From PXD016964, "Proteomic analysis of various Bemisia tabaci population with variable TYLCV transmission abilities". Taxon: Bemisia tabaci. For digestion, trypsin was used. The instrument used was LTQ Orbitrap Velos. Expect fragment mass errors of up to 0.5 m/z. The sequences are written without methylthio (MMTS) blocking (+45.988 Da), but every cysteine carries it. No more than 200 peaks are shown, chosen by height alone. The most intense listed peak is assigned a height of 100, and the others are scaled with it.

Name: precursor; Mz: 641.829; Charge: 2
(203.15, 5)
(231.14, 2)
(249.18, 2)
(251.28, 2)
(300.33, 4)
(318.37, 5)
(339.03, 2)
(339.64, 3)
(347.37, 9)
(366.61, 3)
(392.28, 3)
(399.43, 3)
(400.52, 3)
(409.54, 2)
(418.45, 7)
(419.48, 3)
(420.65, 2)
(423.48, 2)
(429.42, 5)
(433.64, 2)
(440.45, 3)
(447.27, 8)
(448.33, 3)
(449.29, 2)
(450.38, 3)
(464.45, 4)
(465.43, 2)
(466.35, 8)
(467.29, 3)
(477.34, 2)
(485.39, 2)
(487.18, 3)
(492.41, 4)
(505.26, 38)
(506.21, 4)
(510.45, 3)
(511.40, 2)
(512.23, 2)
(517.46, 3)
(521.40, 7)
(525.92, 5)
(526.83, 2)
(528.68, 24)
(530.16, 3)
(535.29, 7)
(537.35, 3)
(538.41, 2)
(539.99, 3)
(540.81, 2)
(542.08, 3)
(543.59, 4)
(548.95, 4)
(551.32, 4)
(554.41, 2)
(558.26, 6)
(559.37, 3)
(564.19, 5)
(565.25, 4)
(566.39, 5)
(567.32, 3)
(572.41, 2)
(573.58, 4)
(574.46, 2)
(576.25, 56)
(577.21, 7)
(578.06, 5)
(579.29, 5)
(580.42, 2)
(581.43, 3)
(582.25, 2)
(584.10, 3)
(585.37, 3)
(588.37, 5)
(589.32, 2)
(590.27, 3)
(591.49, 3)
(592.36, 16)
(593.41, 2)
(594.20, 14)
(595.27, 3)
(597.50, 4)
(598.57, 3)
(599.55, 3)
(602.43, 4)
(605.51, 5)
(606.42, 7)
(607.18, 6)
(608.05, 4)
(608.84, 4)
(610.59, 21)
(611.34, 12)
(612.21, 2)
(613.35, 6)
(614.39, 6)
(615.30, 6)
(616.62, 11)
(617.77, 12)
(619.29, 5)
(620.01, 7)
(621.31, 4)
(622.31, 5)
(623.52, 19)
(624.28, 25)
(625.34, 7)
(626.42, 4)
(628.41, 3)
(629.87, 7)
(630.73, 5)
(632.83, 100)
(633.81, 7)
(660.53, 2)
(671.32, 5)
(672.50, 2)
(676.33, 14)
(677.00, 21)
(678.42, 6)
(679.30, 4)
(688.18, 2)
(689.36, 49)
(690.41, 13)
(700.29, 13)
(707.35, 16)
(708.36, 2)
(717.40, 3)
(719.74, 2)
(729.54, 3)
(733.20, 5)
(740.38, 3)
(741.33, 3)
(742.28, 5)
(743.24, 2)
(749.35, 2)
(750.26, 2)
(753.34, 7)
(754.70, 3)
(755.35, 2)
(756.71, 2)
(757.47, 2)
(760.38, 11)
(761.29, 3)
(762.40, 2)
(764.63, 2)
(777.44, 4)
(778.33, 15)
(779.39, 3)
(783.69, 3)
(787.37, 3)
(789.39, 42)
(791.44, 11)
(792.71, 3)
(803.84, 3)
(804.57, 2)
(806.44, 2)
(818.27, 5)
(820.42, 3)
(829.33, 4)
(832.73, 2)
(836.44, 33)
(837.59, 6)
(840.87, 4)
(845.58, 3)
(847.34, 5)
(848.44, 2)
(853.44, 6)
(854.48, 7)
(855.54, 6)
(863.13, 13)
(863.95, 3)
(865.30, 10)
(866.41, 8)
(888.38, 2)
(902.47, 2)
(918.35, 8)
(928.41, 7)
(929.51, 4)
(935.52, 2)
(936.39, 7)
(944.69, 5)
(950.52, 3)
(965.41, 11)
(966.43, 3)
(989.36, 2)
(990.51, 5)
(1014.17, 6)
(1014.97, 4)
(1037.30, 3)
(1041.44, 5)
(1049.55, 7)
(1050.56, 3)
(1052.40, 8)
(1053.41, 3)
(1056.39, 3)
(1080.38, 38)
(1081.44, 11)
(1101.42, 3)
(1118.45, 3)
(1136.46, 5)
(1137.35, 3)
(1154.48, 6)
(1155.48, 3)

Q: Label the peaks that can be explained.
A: prec-H2O^2+ (632.83), y6 (576.25), y7 (689.36), y5 (505.26), y10 (1080.38), y8 (836.44), b6 (707.35), b7 (778.33), b5 (594.20), y7 isotope (690.41), y10 isotope (1081.44), y9 (965.41), b7-H2O (760.38), b8 (865.30), y3 (347.37), b4 (447.27), b9-H2O (918.35), y6 isotope (577.21), b9 (936.39), y6-H2O (558.26), y8 isotope (837.59), b11 (1136.46), b2 (203.15), b8-H2O (847.34), y7-H2O (671.32), y5 isotope (506.21), b5 isotope (595.27), b11-H2O (1118.45), b7 isotope (779.39), b4 isotope (448.33), b7-H2O isotope (761.29), y6-H2O isotope (559.37), y9 isotope (966.43), b11 isotope (1137.35), y7-H2O isotope (672.50), b8-H2O isotope (848.44), b6 isotope (708.36)

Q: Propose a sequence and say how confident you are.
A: TTDEFLASATVK - 0.99

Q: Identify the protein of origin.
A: PX domain-containing protein (BEMITA_LOCUS751, A0A9N9ZZG9), residues 193 to 204.